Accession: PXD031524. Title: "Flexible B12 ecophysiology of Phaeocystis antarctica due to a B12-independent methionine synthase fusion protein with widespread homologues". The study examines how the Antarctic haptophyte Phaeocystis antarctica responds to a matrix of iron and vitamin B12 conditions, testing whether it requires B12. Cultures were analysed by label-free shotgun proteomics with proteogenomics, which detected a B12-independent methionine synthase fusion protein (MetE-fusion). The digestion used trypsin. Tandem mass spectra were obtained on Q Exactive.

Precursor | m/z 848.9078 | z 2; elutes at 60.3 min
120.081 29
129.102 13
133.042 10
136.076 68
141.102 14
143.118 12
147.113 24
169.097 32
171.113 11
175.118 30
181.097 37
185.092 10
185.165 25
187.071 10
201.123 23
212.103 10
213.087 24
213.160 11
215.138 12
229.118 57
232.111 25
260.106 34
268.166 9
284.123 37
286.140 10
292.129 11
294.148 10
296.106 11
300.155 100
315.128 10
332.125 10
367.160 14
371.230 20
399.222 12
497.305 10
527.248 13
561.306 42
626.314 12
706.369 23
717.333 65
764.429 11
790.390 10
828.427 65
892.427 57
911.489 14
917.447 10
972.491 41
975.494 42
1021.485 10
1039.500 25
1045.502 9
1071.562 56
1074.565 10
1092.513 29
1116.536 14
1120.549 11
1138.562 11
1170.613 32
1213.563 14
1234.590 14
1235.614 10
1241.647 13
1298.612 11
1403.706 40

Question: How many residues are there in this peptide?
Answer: Residue count: 15.

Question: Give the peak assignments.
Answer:
  120.081 immonium F
  129.102 y1-H2O
  133.042 immonium C(cam)
  147.113 y1
  201.123 a2
  229.118 b2
  268.166 PAV internal
  286.140 DAV internal
  294.148 y2
  300.155 b3
  332.125 PSM[+15.9949] internal
  371.230 a4
  399.222 b4
  497.305 y5-CH4SO
  561.306 y5
  828.427 y8-CH4SO
  892.427 y8
  975.494 y9-CH4SO
  1021.485 y9-H2O
  1039.500 y9
  1074.565 y10-CH4SO
  1120.549 y10-H2O
  1138.562 y10
  1234.590 y11-CH4SO

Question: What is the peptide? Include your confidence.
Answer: LDAVC[+57.0215]VFPSM[+15.9949]PAVM[+15.9949]K, probability 99%